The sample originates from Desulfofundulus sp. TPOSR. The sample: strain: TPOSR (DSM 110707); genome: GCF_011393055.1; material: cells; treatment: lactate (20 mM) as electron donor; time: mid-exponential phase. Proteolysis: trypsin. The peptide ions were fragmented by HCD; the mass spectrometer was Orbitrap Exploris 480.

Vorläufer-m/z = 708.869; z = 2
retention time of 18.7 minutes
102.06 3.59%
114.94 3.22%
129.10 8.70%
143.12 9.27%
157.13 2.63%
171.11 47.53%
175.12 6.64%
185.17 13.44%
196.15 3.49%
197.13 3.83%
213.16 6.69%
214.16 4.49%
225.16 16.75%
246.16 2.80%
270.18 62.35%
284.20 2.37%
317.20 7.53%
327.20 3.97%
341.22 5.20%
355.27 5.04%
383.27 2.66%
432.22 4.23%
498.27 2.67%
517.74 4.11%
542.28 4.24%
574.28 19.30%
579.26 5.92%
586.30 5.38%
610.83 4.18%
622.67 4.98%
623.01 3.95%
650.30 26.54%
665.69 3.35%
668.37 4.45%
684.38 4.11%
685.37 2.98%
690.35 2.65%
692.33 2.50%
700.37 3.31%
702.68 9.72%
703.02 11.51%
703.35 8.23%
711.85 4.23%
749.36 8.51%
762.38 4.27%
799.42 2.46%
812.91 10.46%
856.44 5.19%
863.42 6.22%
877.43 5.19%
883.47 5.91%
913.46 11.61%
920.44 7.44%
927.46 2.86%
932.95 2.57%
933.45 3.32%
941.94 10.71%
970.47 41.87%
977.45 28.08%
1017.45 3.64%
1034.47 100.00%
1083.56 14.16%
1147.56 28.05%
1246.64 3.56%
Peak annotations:
| m/z | ion |
|---|---|
| 175.12 | y1 |
| 246.16 | y2 |
| 317.20 | y3 |
| 432.22 | y4 |
| 579.26 | y5 |
| 650.30 | y6 |
| 749.36 | y7 |
| 863.42 | y8 |
| 920.44 | y9 |
| 977.45 | y10 |
| 1034.47 | y11 |
| 517.74 | y11(2+) |
| 1147.56 | y12 |
| 574.28 | y12(2+) |
| 1246.64 | y13 |
| 171.11 | b2 |
| 270.18 | b3 |
| 383.27 | b4 |
| 668.37 | b8 |
| 586.30 | y6-CH4SO |
| 913.46 | y10-CH4SO |
| 970.47 | y11-CH4SO |
| 1017.45 | y11-NH3 |
| 1083.56 | y12-CH4SO |
| 542.28 | y12-CH4SO(2+) |
| 143.12 | a2 |
| 355.27 | a4 |
| 185.17 | int. VL-CO |
| 213.16 | int. VL |
| 327.20 | int. VLGG |
| 341.22 | int. AVLG |
Rank 1: VAVLGGGNVAM[Oxidation]DAAR, 50%; or VAVIGGGNVAM[Oxidation]DAAR, 50%
The I/L forms fit the peaks equally well.